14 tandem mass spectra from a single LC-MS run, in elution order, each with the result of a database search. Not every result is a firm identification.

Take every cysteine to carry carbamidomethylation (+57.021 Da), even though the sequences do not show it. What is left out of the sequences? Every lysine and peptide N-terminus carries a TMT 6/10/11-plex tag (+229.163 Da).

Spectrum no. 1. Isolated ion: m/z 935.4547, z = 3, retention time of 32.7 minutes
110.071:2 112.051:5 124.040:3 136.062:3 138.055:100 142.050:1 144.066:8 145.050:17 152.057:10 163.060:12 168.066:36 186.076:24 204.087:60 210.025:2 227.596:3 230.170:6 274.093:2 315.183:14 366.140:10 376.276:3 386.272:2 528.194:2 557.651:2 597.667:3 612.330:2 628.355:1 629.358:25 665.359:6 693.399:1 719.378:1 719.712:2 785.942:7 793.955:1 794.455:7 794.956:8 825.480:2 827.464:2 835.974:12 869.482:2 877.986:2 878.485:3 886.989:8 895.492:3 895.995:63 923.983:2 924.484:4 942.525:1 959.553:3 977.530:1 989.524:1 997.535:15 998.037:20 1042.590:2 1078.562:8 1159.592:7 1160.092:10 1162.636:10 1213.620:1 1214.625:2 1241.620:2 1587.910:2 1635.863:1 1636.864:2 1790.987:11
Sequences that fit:
1. RQDPVSWNK plus an N-glycan near 1216 Da; its composition is open, high, 90%
Fragment assignments:
138.055 oxonium HexNAc fragment
144.066 oxonium HexNAc fragment
168.066 oxonium HexNAc-2H2O
186.076 oxonium HexNAc-H2O
204.087 oxonium HexNAc
230.170 tag ion
315.183 b3^2+
366.140 oxonium HexHexNAc
376.276 y1
386.272 b1
528.194 oxonium Hex2HexNAc
597.667 Y1^3+
612.330 b3-NH3
629.358 b3
665.359 Y2^3+
719.378 Y3^3+
719.712 Y3^3+ M+1
794.455 Y0^2+
794.956 Y0^2+ M+1
825.480 b5
895.492 b6-NH3
895.995 Y1^2+
942.525 y6-NH3
959.553 y6
997.535 Y2^2+
998.037 Y2^2+ M+1
1078.562 Y3^2+
1159.592 Y4^2+
1160.092 Y4^2+ M+1
1587.910 Y0
1790.987 Y1

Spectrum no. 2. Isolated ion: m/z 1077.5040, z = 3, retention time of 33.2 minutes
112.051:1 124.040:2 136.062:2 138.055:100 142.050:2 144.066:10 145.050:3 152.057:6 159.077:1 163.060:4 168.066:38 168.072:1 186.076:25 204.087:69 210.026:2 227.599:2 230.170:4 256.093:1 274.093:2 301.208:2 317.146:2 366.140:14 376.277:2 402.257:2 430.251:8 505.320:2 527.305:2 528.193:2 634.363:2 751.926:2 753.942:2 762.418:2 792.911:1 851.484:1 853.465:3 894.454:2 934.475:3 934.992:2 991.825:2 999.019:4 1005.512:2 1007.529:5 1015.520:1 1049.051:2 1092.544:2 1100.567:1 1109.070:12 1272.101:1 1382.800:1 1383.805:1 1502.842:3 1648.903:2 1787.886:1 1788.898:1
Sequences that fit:
1. AEPPLNASAGDQEEK carrying about 1216 Da of N-glycan of unsettled composition, high, 90%
Fragment assignments:
138.055 oxonium HexNAc fragment
144.066 oxonium HexNAc fragment
159.077 internal AS
168.066 oxonium HexNAc-2H2O
186.076 oxonium HexNAc-H2O
204.087 oxonium HexNAc
230.170 tag ion
301.208 b1
366.140 oxonium HexHexNAc
376.277 y1
402.257 a2
430.251 b2
505.320 y2
527.305 b3
528.193 oxonium Hex2HexNAc
634.363 y3
762.418 y4
792.911 y13^2+
851.484 b6
934.475 y6
1005.512 y7
1007.529 Y0^2+
1092.544 y8
1109.070 Y1^2+

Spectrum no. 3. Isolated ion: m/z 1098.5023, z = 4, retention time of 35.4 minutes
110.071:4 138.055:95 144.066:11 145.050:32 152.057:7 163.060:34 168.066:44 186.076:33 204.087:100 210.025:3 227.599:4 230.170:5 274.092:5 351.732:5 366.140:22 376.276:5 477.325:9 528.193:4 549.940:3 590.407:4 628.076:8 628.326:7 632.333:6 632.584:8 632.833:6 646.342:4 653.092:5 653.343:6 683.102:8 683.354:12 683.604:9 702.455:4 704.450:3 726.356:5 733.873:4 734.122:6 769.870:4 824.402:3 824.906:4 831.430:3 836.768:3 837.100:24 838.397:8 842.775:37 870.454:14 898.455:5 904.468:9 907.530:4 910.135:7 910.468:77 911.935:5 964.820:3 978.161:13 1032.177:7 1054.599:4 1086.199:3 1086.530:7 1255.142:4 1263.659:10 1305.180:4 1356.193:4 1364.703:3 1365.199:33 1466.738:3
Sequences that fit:
1. KDTCAQECSHFNLTK, glycosylated (about 1865 Da of glycan, composition uncertain), high, 90%
Fragment assignments:
110.071 Imm-H
138.055 oxonium HexNAc fragment
144.066 oxonium HexNAc fragment
168.066 oxonium HexNAc-2H2O
186.076 oxonium HexNAc-H2O
204.087 oxonium HexNAc
230.170 tag ion
351.732 b2^2+
366.140 oxonium HexHexNAc
376.276 y1
477.325 y2
528.193 oxonium Hex2HexNAc
590.407 y3
632.333 Y0^4+
632.584 Y0^4+ M+1
632.833 Y0^4+ M+2
646.342 b7^2+
683.102 Y1^4+
683.354 Y1^4+ M+1
683.604 Y1^4+ M+2
702.455 b2
704.450 y4
726.356 b8^2+
733.873 Y2^4+
734.122 Y2^4+ M+1
769.870 b9^2+
838.397 b10^2+
842.775 Y0^3+
910.468 Y1^3+
911.935 b11^2+
978.161 Y2^3+
1032.177 Y3^3+
1086.199 Y4^3+
1086.530 Y4^3+ M+1
1263.659 Y0^2+
1365.199 Y1^2+
1466.738 Y2^2+

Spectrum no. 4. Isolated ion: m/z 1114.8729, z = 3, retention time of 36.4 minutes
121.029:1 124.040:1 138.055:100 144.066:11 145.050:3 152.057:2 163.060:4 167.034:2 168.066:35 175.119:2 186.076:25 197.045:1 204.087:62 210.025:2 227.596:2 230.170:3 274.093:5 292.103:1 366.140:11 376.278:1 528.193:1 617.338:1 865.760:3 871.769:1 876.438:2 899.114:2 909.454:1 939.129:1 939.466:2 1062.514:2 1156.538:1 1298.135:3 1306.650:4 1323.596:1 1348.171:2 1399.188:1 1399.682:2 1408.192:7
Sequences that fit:
1. AKQCNGTATCWCVNTAGVR, glycosylated (about 730 Da of glycan, composition uncertain), high, 90%
Fragment assignments:
138.055 oxonium HexNAc fragment
144.066 oxonium HexNAc fragment
168.066 oxonium HexNAc-2H2O
175.119 y1
186.076 oxonium HexNAc-H2O
204.087 oxonium HexNAc
230.170 tag ion
366.140 oxonium HexHexNAc
528.193 oxonium Hex2HexNAc
617.338 y6
876.438 y8
939.129 Y1^3+
939.466 Y1^3+ M+1
1062.514 y9
1306.650 Y0^2+
1323.596 y11
1408.192 Y1^2+

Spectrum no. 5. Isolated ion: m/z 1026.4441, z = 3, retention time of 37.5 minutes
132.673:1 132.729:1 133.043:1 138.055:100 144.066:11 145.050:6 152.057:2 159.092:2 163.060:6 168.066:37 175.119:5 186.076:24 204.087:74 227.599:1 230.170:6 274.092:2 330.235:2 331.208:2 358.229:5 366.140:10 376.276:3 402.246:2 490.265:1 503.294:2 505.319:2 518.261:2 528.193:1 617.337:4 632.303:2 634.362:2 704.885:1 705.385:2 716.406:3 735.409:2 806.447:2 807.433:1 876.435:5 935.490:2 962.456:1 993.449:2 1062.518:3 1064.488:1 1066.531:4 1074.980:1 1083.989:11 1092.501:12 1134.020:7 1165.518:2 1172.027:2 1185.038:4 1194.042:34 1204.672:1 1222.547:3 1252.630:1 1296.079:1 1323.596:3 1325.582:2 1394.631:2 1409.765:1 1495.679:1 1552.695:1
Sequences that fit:
1. QCN[Glycan:HexNAc2Hex3]GTATCWCVNTAGVR via the M+1 peak, high, 90%
Molecular formula: C119[13C]4H199N30[15N]O54S3; Matched intensity: 82%; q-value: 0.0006; Protein match: Epithelial cell adhesion molecule (Epcam, Q99JW5); Position in protein: 109-125; Protein's organism: Mus musculus; Residues the ladder does not order: G15-V16
Fragment assignments:
133.043 Imm-C(cam)
138.055 oxonium HexNAc fragment
144.066 oxonium HexNAc fragment
159.092 Imm-W
168.066 oxonium HexNAc-2H2O
175.119 y1
186.076 oxonium HexNAc-H2O
204.087 oxonium HexNAc
230.170 tag ion
330.235 a1
331.208 y3
358.229 b1
366.140 oxonium HexHexNAc
402.246 y4
490.265 a2
503.294 y5
518.261 b2
528.193 oxonium Hex2HexNAc
617.337 y6
632.303 b3
716.406 y7
876.435 y8
962.456 b7
1062.518 y9
1092.501 Y0^2+
1194.042 Y1^2+
1222.547 y10
1323.596 y11
1394.631 y12
1495.679 y13
1552.695 y14

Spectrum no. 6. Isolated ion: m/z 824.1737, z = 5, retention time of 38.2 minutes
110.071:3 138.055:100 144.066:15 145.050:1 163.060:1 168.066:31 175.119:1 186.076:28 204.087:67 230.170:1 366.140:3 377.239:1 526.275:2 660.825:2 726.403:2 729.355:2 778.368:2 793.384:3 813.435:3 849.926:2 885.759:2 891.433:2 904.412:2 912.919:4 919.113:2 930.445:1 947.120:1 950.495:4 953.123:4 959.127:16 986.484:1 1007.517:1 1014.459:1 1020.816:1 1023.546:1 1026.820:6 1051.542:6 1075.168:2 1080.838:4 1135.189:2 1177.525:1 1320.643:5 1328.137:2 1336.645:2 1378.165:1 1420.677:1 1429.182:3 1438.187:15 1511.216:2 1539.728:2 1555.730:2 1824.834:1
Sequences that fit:
1. FTFTSHTPGDHQICLHSN[Glycan:HexNAc4Hex3Fuc1]STR, high, 90%
Molecular formula: C168[13C]4H267N38[15N]O75S; Precursor mass error: +5.3 ppm; Matched intensity: 90%; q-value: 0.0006; Protein match: Transmembrane emp24 domain-containing protein 4 (Tmed4, Q8R1V4); Position in protein: 100-120; Protein's organism: Mus musculus; Residues the ladder does not order: T2-T4, P8-D10, C14-L15, H16-T20
Fragment assignments:
110.071 Imm-H
138.055 oxonium HexNAc fragment
144.066 oxonium HexNAc fragment
168.066 oxonium HexNAc-2H2O
175.119 y1
186.076 oxonium HexNAc-H2O
204.087 oxonium HexNAc
230.170 tag ion
366.140 oxonium HexHexNAc
377.239 b1
526.275 b7^2+
660.825 b10^2+
726.403 b4
729.355 b11^2+
793.384 b12^2+
813.435 b5
849.926 b13^2+
891.433 Y0^3+
950.495 b6
959.127 Y1^3+
986.484 b15^2+
1023.546 a7
1026.820 Y2^3+
1051.542 b7
1080.838 Y3^3+
1320.643 b10
1336.645 Y0^2+
1438.187 Y1^2+
1511.216 Y1+Fuc^2+
1539.728 Y2^2+

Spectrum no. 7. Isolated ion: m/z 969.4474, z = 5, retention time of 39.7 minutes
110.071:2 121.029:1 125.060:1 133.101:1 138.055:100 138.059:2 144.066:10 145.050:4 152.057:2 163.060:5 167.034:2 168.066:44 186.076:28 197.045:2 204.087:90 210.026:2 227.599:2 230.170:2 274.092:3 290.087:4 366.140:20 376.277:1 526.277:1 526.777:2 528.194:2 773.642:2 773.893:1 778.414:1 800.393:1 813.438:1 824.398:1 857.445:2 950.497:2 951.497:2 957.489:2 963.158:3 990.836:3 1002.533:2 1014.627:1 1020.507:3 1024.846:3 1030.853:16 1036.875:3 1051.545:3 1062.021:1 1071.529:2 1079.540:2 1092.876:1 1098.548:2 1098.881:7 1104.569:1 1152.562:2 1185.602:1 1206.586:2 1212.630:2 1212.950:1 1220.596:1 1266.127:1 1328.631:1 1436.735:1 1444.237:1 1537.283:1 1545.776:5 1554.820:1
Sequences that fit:
1. FTFTSHTPGEHQICLHSNSTK with an N-glycan of about 1956 Da, composition not settled, high, 90%
Fragment assignments:
110.071 Imm-H
138.055 oxonium HexNAc fragment
144.066 oxonium HexNAc fragment
168.066 oxonium HexNAc-2H2O
186.076 oxonium HexNAc-H2O
204.087 oxonium HexNAc
230.170 tag ion
366.140 oxonium HexHexNAc
376.277 y1
526.277 b7^2+
528.194 oxonium Hex2HexNAc
800.393 b12^2+
813.438 b5
950.497 b6
951.497 b6 M+1
963.158 Y0^3+
1030.853 Y1^3+
1051.545 b7
1062.021 b16^2+
1079.540 Y1+Fuc^3+
1098.548 Y2^3+
1098.881 Y2^3+ M+1
1152.562 Y3^3+
1206.586 Y4^3+
1444.237 Y0^2+
1545.776 Y1^2+

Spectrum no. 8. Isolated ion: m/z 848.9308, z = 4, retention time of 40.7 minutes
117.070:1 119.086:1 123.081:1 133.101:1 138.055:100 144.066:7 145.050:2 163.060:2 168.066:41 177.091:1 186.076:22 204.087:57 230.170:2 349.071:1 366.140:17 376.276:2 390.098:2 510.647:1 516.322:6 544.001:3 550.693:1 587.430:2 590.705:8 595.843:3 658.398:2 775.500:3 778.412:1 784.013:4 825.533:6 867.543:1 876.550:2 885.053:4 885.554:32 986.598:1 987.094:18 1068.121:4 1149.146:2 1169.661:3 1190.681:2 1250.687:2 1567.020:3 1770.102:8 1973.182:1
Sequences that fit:
1. KLN[Glycan:HexNAc5Hex5]YTLK, high, 90%
Molecular formula: C135[13C]12H245N18[15N]3O67; Precursor mass error: +6.4 ppm; Matched intensity: 86%; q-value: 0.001; Protein match: Aminopeptidase N (Anpep, P97449); Position in protein: 126-132; Protein's organism: Mus musculus; Residues the ladder does not order: L2-L6
Fragment assignments:
138.055 oxonium HexNAc fragment
144.066 oxonium HexNAc fragment
168.066 oxonium HexNAc-2H2O
186.076 oxonium HexNAc-H2O
204.087 oxonium HexNAc
230.170 tag ion
366.140 oxonium HexHexNAc
376.276 y1
587.430 b1
590.705 Y1^3+
658.398 Y2^3+
784.013 Y0^2+
885.554 Y1^2+
987.094 Y2^2+
1068.121 Y3^2+
1149.146 Y4^2+
1567.020 Y0
1770.102 Y1
1973.182 Y2

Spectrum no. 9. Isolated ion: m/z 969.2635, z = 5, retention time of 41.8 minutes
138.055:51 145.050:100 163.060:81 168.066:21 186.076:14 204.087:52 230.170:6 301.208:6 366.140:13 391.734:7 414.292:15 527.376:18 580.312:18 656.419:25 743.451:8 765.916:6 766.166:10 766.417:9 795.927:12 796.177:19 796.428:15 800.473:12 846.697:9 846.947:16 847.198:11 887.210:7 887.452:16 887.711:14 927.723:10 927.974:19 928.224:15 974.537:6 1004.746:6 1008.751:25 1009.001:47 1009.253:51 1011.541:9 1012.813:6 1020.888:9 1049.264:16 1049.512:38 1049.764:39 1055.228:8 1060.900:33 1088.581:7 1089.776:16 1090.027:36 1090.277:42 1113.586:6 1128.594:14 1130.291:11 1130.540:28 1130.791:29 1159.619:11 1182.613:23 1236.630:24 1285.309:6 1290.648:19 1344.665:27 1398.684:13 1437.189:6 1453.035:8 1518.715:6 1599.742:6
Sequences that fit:
1. AILESGSSNAPWAVKHPEEARNR, glycosylated (about 1865 Da of glycan, composition uncertain), high, 90%
Fragment assignments:
138.055 oxonium HexNAc fragment
168.066 oxonium HexNAc-2H2O
186.076 oxonium HexNAc-H2O
204.087 oxonium HexNAc
230.170 tag ion
301.208 b1
366.140 oxonium HexHexNAc
414.292 b2
527.376 b3
656.419 b4
743.451 b5
795.927 Y1^4+
796.177 Y1^4+ M+1
796.428 Y1^4+ M+2
800.473 b6
846.697 Y2^4+
846.947 Y2^4+ M+1
847.198 Y2^4+ M+2
887.210 Y3^4+
927.723 Y4^4+
927.974 Y4^4+ M+1
928.224 Y4^4+ M+2
974.537 b8
1060.900 Y1^3+
1088.581 b9
1128.594 Y2^3+
1159.619 b10
1182.613 Y3^3+
1236.630 Y4^3+
1290.648 Y5^3+

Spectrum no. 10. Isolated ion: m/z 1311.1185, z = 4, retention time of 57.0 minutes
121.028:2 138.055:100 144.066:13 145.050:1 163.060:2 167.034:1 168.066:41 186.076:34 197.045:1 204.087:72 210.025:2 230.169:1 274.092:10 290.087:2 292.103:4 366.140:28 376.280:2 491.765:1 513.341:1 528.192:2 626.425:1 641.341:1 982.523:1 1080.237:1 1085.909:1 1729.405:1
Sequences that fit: unidentified

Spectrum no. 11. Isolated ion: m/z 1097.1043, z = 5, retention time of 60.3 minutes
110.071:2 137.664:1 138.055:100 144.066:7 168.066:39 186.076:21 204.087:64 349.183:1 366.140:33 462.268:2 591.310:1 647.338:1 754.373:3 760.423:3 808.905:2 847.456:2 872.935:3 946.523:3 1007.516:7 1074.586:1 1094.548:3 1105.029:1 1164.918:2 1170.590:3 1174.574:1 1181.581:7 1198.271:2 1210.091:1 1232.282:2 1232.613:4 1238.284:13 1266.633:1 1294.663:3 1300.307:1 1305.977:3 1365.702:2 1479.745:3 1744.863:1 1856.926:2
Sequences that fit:
1. GLCSISVGANLTTFDGAHNAISSPGVYELSSR with an N-glycan of about 1972 Da, composition not settled, high, 90%
Fragment assignments:
110.071 Imm-H
138.055 oxonium HexNAc fragment
144.066 oxonium HexNAc fragment
168.066 oxonium HexNAc-2H2O
186.076 oxonium HexNAc-H2O
204.087 oxonium HexNAc
349.183 y3
366.140 oxonium HexHexNAc
462.268 y4
591.310 y5
647.338 b4
754.373 y6
760.423 b5
808.905 y15^2+
847.456 b6
872.935 y17^2+
946.523 b7
1007.516 y9
1074.586 b9
1094.548 y10
1105.029 y21^2+
1170.590 Y0^3+
1181.581 y11
1210.091 y23-NH3^2+
1238.284 Y1^3+
1294.663 y12
1305.977 Y2^3+
1365.702 y13
1479.745 y14
1744.863 y17
1856.926 Y1^2+

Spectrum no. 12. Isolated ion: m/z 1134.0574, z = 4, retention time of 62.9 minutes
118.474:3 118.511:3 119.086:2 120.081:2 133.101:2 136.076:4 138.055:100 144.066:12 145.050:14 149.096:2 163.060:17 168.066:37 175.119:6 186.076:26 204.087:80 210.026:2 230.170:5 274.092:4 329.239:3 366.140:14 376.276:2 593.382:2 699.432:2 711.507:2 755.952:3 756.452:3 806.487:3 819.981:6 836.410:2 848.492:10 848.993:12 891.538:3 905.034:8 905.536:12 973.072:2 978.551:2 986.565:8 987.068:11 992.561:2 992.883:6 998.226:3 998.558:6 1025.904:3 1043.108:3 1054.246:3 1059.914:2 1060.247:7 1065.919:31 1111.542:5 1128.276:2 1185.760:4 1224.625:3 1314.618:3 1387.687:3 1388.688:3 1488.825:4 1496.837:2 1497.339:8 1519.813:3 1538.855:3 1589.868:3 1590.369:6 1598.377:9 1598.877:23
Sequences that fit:
1. VILRPYLTPNNQGLYIFQGN[Glycan:HexNAc2Hex7]STVR, high, 90%
Molecular formula: C192[13C]4H315N38[15N]O82; Precursor mass error: +4.9 ppm; Matched intensity: 78%; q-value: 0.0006; Protein match: Aminopeptidase N (Anpep, P97449); Position in protein: 87-110; Protein's organism: Mus musculus; Residues the ladder does not order: I2-R4, P5-T8, P9-N11, F17-V23
Fragment assignments:
120.081 Imm-F
136.076 Imm-Y
138.055 oxonium HexNAc fragment
144.066 oxonium HexNAc fragment
168.066 oxonium HexNAc-2H2O
175.119 y1
186.076 oxonium HexNAc-H2O
204.087 oxonium HexNAc
230.170 tag ion
329.239 b1
366.140 oxonium HexHexNAc
593.382 b8^2+
711.507 b4
755.952 b11^2+
756.452 b11^2+ M+1
819.981 b12^2+
848.492 b13^2+
848.993 b13^2+ M+1
905.034 b14^2+
905.536 b14^2+ M+1
986.565 b15^2+
987.068 b15^2+ M+1
998.226 Y0^3+
998.558 Y0^3+ M+1
1043.108 b16^2+
1065.919 Y1^3+
1185.760 b8
1496.837 Y0^2+
1497.339 Y0^2+ M+1
1598.377 Y1^2+
1598.877 Y1^2+ M+1

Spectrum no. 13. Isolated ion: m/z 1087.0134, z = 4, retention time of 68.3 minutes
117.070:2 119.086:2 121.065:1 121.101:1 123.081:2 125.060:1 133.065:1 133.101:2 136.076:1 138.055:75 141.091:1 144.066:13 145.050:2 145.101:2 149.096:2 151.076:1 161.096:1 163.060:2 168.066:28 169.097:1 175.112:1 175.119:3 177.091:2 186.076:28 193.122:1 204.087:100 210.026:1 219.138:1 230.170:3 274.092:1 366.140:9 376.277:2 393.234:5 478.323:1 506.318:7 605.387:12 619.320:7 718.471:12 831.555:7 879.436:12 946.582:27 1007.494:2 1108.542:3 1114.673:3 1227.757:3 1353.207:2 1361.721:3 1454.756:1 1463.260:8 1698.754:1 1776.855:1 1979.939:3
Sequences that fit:
1. YIVILDPAISGN[Glycan:HexNAc4Hex5]ETQPYPAFER, high, 90%
Molecular formula: C185[13C]4H295N32[15N]O82; Precursor mass error: +4.9 ppm; Matched intensity: 91%; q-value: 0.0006; Protein match: Sucrase-isomaltase, intestinal (Sis, F8VQM5); Position in protein: 1283-1304; Protein's organism: Mus musculus; Residues the ladder does not order: P7-A8, S10-E13, P16-Y17, P18-E21
Fragment assignments:
136.076 Imm-Y
138.055 oxonium HexNAc fragment
144.066 oxonium HexNAc fragment
168.066 oxonium HexNAc-2H2O
169.097 internal PA
175.119 y1
186.076 oxonium HexNAc-H2O
204.087 oxonium HexNAc
230.170 tag ion
366.140 oxonium HexHexNAc
393.234 b1
478.323 a2
506.318 b2
605.387 b3
619.320 y5
718.471 b4
831.555 b5
879.436 y7
946.582 b6
1007.494 y8
1108.542 y9
1114.673 b8
1227.757 b9
1361.721 Y0^2+
1463.260 Y1^2+
1776.855 y16

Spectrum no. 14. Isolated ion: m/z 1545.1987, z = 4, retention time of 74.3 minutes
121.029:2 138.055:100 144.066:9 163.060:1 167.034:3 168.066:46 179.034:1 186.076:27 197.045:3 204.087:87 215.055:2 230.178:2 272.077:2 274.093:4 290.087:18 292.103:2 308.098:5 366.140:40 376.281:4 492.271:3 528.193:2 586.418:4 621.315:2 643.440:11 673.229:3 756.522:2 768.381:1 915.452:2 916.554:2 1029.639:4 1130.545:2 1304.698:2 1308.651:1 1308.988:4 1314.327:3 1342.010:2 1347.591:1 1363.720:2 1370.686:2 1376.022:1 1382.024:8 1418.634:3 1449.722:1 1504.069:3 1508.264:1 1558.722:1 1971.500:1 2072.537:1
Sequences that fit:
1. FDEFFSQGCAPGYEKNSTLCDLCIGPLK plus an N-glycan near 2237 Da; its composition is open, high, 90%
Fragment assignments:
138.055 oxonium HexNAc fragment
144.066 oxonium HexNAc fragment
168.066 oxonium HexNAc-2H2O
186.076 oxonium HexNAc-H2O
204.087 oxonium HexNAc
290.087 oxonium NeuGc-H2O
308.098 oxonium NeuGc
366.140 oxonium HexHexNAc
376.281 y1
492.271 b2
528.193 oxonium Hex2HexNAc
586.418 y3
621.315 b3
643.440 y4
756.522 y5
768.381 b4
915.452 b5
916.554 y6
1029.639 y7
1130.545 b7
1304.698 y9
1314.327 Y0^3+
1347.591 b9
1382.024 Y1^3+
1418.634 b10
1449.722 Y2^3+
2072.537 Y1^2+

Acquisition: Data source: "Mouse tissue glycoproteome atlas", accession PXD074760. In terms of species, the sample is from Mus musculus. This study builds a tissue-resolved N-glycoproteome and proteome atlas of adult male and female C57BL/6N mice across 19 tissues to find sex-linked glycosylation differences. For each tissue, digests from five male and five female mice plus a pooled reference were TMT11plex-labelled, then analysed as HILIC-enriched glycopeptide and unenriched peptide fractions. The sample was digested using trypsin. The instrument in this experiment was Orbitrap Exploris 240; ions were fragmented by HCD.